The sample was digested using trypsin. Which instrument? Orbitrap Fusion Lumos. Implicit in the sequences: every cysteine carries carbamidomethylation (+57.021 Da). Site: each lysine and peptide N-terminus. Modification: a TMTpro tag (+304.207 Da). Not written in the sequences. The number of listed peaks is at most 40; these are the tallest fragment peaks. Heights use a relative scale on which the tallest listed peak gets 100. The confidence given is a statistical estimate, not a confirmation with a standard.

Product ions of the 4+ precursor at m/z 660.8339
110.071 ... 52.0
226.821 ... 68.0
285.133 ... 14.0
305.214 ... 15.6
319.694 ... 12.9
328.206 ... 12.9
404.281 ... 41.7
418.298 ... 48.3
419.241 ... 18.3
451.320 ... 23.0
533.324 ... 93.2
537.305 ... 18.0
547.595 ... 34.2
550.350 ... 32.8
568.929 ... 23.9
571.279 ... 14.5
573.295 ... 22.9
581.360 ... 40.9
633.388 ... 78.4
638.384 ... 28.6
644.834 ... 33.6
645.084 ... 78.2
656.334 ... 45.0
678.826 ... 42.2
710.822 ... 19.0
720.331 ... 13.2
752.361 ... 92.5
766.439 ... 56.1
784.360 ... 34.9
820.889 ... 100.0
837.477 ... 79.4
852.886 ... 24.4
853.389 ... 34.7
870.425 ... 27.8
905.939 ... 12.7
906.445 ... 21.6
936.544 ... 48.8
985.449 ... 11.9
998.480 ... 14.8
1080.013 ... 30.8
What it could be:
1. IYGQAVHFVNTRDDM[+15.9949]PEATR, 0.99
Modifications: oxidation on M15
Calculated mass: 2639.3087 Da
Precursor error: -0.8 ppm
Backbone bonds with an ion: 10 of 19
Residues whose order the peaks leave open: V9-D14, P16-R20
Ions assigned: 110.071: immonium H, 305.214: whole tag, 418.298: b1, 537.305: b7^2, 568.929: y14^3, 573.295: y5, 581.360: b2, 638.384: b3, 644.834: precursor-CH4SO^4, 645.084: precursor-CH4SO^4 13C, 656.334: precursor-H2O^4, 678.826: y12-CH4SO^2, 710.822: y12^2, 720.331: y6, 752.361: y13-CH4SO^2, 766.439: b4, 784.360: y13^2, 820.889: y14-CH4SO^2, 837.477: b5, 852.886: y14^2, 853.389: y14^2 13C, 936.544: b6